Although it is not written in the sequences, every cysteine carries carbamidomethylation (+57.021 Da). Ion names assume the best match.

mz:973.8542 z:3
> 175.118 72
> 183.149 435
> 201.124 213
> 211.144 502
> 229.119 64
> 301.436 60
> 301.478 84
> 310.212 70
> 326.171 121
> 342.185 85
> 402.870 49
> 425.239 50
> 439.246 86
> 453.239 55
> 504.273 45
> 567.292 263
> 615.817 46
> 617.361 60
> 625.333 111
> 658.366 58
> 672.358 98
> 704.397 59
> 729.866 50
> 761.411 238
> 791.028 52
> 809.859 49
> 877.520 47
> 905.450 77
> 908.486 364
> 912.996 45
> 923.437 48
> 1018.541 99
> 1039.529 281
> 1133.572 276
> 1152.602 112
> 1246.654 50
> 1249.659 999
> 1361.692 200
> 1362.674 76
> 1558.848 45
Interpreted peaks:
- y1, 175.118
- y4, 504.273
- y5, 617.361
- y6, 704.397
- y7, 761.411
- y8, 908.486
- y9, 1039.529
- y10, 1152.602
- y11, 1249.659
- y11++, 625.333
- y14, 1558.848
- b2, 229.119
- b3, 326.171
- b10, 1133.572
- b10++, 567.292
- b11, 1246.654
- b12, 1361.692
- b13++, 729.866
- a2, 201.124
- int IP-CO, 183.149
- int IP, 211.144
- int PLV, 310.212
- int PLM, 342.185
- int VLDP, 425.239
Top hit: DIPILQCHGVLDPLVPLMFGSLTVER
Probability: 99%
Modified residues: only the fixed ones
Molecular formula: C132H215N33O37S2
Monoisotopic mass: 2918.5398 Da
Intensity explained: 82%
Bonds covered: 15 of 25
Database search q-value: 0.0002

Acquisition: The sample is from Sus scrofa domesticus. Protein digestion was performed with trypsin. MS/MS on Q Exactive HF, fragmentation by HCD.